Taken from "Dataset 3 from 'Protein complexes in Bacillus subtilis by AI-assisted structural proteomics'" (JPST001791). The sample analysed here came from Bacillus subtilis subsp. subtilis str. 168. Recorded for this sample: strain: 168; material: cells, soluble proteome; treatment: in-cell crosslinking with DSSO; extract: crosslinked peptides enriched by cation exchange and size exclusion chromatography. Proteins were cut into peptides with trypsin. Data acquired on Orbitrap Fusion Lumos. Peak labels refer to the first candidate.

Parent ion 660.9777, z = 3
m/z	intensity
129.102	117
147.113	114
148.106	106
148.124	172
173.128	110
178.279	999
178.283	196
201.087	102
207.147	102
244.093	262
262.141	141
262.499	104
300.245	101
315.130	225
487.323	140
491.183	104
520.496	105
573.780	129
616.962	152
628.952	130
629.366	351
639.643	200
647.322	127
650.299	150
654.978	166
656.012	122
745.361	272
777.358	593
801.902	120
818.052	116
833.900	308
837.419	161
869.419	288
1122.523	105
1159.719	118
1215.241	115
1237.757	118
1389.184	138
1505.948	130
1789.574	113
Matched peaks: 777.358 y12++; 833.900 y13++; 869.419 y14++; 745.361 y12-CH4SO++; 244.093 b3; 315.130 b4; 639.643 p-CH4SO+++; 654.978 p-H2O+++; 837.419 y14-CH4SO++; 262.141 y2; 573.780 y9++; 801.902 y13-CH4SO++; 129.102 y1-H2O; 147.113 y1
Possible identities:
1) GGEAIM[+15.9949]M[+15.9949]LSFDRHLEDK (confidence 0.90)
Molecular formula: C83H133N23O29S2; Calculated mass: 1979.9081 Da; Protein match: D-3-phosphoglycerate dehydrogenase (serA, P35136); Location: 489-505; Taxon: Bacillus subtilis; Observed mass: 1979.911 Da